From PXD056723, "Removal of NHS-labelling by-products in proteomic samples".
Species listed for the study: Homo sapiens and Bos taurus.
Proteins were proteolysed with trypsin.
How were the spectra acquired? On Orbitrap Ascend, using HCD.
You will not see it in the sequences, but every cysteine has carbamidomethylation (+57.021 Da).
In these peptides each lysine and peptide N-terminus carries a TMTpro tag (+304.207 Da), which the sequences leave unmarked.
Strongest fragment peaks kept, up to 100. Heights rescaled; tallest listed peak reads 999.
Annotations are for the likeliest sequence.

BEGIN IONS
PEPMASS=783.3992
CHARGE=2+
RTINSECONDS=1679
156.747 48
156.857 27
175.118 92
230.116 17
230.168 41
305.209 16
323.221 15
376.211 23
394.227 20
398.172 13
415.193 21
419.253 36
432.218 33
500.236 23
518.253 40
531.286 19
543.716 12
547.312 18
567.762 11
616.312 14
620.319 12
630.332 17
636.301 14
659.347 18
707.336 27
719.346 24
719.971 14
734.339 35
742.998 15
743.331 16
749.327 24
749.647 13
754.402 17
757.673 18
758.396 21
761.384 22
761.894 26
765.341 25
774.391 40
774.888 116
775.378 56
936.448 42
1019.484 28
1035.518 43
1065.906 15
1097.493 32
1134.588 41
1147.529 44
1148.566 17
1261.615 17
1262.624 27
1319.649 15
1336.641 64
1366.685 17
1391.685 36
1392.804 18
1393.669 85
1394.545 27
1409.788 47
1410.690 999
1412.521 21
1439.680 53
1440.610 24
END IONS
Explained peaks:
y1: 175.118
y3-NH3: 415.193
b1: 419.253
y3: 432.218
y4: 531.286
b2: 547.312
b3: 707.336
y6: 758.396
precursor-H2O++: 774.391
precursor-NH3++: 774.888
b5: 936.448
y8: 1019.484
b6: 1035.518
b7: 1134.588
y9: 1147.529
b8: 1262.624
b9: 1391.685
Candidate sequences:
#1 NQCTQVVQER, probability 99%
Mods: only the fixed ones
Precursor mass error: -7.3 ppm
Explained intensity: 24%
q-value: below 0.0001
Neutral mass: 1564.784 Da
Stretches of unproven order: none